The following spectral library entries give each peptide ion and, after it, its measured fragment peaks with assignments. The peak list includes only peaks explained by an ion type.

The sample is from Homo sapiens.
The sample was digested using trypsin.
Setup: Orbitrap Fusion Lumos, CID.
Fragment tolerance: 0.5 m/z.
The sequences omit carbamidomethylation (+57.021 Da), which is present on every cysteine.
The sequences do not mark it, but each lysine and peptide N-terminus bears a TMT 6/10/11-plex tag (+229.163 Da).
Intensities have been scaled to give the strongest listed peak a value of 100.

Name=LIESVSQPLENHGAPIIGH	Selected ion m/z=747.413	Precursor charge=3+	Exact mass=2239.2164
# m/z,Int.,Annotation
326.19,8,y3
536.37,22,y5
627.89,24,y12^2
664.48,17,y7
665.49,7,y7 M+1
672.51,11,b4
735.71,21,y14^2
771.48,9,b5
788.86,22,b12^2
801.58,7,y8
853.04,58,b14^2
858.57,6,b6
915.55,8,y9
958.16,53,b16^2
968.63,16,b7-H2O
986.60,34,b7
1014.75,61,b17^2
1043.18,100,b18^2
1254.74,15,y12
1325.82,6,b10
END
Estimated probability: 99%